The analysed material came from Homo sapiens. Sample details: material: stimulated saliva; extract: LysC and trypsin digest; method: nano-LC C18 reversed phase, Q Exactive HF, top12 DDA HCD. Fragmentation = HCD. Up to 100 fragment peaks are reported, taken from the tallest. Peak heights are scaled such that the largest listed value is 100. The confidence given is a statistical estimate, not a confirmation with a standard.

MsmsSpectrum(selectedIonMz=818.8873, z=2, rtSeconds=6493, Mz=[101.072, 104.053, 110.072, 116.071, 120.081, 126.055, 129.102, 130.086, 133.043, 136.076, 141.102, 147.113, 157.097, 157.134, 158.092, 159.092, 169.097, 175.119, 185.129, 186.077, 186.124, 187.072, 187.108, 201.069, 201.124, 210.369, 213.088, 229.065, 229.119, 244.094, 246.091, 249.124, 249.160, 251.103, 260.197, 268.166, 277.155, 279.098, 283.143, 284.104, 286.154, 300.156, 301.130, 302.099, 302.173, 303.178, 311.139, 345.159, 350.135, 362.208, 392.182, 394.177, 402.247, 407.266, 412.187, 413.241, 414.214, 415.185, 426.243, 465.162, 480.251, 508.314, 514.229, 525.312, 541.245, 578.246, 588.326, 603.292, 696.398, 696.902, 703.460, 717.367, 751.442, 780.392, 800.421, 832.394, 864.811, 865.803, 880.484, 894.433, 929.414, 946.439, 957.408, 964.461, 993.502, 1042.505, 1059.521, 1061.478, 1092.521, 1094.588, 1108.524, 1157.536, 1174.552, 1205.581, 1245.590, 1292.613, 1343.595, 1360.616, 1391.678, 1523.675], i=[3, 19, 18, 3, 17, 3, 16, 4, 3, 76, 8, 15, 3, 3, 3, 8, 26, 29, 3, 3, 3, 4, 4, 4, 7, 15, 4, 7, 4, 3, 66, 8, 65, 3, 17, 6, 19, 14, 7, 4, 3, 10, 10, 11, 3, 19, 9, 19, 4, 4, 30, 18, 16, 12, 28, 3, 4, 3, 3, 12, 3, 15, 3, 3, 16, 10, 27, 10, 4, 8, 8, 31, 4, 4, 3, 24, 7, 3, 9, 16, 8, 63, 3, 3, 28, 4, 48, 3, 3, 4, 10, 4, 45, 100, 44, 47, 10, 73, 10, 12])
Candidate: IYN(deam)ADLNDEWVQR
Confidence: 0.99
Modifications: deamidation on N3; Elemental formula: C72H105N19O25; Monoisotopic mass: 1635.7529 Da; Precursor mass error: +4.4 ppm; Intensity explained: 51%; Bond coverage: 12 of 12; Neutral mass: 1635.760 Da; Order taken from the database: none
Identified fragments: 175.119 y(1), 303.178 y(2), 402.247 y(3), 588.326 y(4), 717.367 y(5), 832.394 y(6), 946.439 y(7), 1059.521 y(8), 1174.552 y(9), 1245.590 y(10), 1360.616 y(11), 1523.675 y(12), 277.155 b(2), 392.182 b(3), 578.246 b(5), 158.092 y(1)-NH3, 286.154 y(2)-NH3, 929.414 y(7)-NH3, 1042.505 y(8)-NH3, 1343.595 y(11)-NH3, 249.160 a(2), 187.072 int. N(deam)A, 201.124 int. DL-CO, 229.119 int. DL, 251.103 int. YN(deam)-CO, 279.098 int. YN(deam), 300.156 int. ADL, 302.099 int. N(deam)AD, 350.135 int. YN(deam)A, 414.214 int. WVQ, 415.185 int. N(deam)ADL, 465.162 int. YN(deam)AD, 101.072 immonium Q, 136.076 immonium Y, 159.092 immonium W